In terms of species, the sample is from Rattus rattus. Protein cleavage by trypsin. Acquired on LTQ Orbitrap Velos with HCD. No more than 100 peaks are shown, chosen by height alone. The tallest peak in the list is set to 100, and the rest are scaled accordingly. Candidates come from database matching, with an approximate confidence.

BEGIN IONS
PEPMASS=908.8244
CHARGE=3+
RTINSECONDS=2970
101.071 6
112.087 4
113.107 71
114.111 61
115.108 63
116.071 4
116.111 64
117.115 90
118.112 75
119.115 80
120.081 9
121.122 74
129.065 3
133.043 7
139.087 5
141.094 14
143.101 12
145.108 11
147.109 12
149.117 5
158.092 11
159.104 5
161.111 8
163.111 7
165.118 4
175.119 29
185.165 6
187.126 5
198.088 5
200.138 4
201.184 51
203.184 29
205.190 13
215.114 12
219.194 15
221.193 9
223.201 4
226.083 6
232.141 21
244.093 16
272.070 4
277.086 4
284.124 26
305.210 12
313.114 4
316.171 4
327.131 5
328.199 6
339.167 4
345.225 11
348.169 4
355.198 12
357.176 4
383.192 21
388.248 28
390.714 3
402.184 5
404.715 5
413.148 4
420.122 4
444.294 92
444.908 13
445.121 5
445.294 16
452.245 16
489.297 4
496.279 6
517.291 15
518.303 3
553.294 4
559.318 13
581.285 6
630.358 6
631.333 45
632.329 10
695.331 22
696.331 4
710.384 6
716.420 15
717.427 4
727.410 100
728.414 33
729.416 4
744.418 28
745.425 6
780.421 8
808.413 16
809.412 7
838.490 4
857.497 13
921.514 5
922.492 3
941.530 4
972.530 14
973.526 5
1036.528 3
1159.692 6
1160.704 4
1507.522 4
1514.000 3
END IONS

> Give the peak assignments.
175.12 is y1 | 232.14 is y2 | 345.23 is y3 | 444.29 is y4 | 559.32 is y5 | 630.36 is y6 | 727.41 is y7 | 1159.69 is y8 | 452.25 is b1 | 581.29 is b2 | 695.33 is b3 | 808.41 is b4 | 921.51 is b5 | 1036.53 is b6 | 158.09 is y1-NH3 | 215.11 is y2-NH3 | 328.20 is y3-NH3 | 710.38 is y7-NH3 | 355.20 is y7-H2O^2 | 517.29 is b2-CH4SO | 631.33 is b3-CH4SO | 744.42 is b4-CH4SO | 857.50 is b5-CH4SO | 972.53 is b6-CH4SO | 553.29 is a2 | 780.42 is a4 | 284.12 is int(PAD) | 339.17 is int(ENI-H2O) | 357.18 is int(ENI) | 383.19 is int(PADV) | 402.18 is int(QC[Carbamidomethyl]L) | 496.28 is int(PADVI) | 716.42 is int(K[iTRAQ8plex]PAD) | 101.07 is immonium Q | 112.09 is immonium R-NH3 | 133.04 is immonium C(cam) | 305.21 is tag ion | 113.11 is reporter | 114.11 is reporter | 115.11 is reporter | 116.11 is reporter | 117.12 is reporter | 118.11 is reporter | 119.12 is reporter | 121.12 is reporter | 445.29 is y4 isotope | 518.30 is b2-CH4SO isotope | 632.33 is b3-CH4SO isotope | 696.33 is b3 isotope | 717.43 is int(K[iTRAQ8plex]PAD) isotope | 728.41 is y7 isotope | 729.42 is y7 2nd isotope | 745.43 is b4-CH4SO isotope | 809.41 is b4 isotope | 973.53 is b6-CH4SO isotope | 1160.70 is y8 isotope

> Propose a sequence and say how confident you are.
* [iTRAQ8plex]-M[Oxidation]ENIIDQC[Carbamidomethyl]LQK[iTRAQ8plex]PADVIGR (99%)

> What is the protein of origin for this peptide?
Anaphase-promoting complex subunit 4 (Anapc4, A0ABK0LM14, Rattus norvegicus), residues 543 to 560.